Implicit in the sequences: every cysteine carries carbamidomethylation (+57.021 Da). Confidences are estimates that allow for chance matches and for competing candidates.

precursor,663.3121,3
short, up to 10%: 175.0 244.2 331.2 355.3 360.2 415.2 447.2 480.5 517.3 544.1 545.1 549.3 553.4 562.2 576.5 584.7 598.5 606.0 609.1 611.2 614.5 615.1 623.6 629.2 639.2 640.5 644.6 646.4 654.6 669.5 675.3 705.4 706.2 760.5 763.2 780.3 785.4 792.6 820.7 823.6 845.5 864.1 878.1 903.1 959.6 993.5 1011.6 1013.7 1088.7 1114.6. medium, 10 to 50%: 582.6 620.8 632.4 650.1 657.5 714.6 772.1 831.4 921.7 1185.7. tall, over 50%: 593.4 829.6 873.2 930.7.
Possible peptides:
* GADSDDELPEKAKDNVER (confident)
Elemental formula: C80H130N24O35
Error: +0.7 ppm
Residues whose order the peaks leave open: N15-R18
Identified fragments:
mz,ion
244.2,b3+
331.2,b4+
517.3,y4+
582.6,y15+++
593.4,y10++
615.1,b12++
620.8,y16+++
632.4,y5+
644.6,y17+++
650.1,y11++
657.5,precursor-H2O+++
714.6,y12++
760.5,y6+
772.1,y13++
820.7,y14-H2O++
829.6,y14++
831.4,y7+
864.1,y15-H2O++
873.2,y15++
921.7,y16-H2O++
930.7,y16++
959.6,y8+
1088.7,y9+
1185.7,y10+

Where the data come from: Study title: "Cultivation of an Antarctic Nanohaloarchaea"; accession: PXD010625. The study cultivates the Antarctic nanohaloarchaeon Candidatus Nanohaloarchaeum antarcticus and shows it depends on the haloarchaeal host Halorubrum lacusprofundi. Proteomics of an enrichment co-culture rich in the nanohaloarchaeon assessed its metabolic pathways and the very large SPEARE protein. Protein from one culture was separated by gel electrophoresis into molecular-weight slices, and each slice was analysed. enzyme=trypsin. MS/MS acquired on Orbitrap Fusion Lumos. MS2 resolution: low (0.5 m/z tolerance).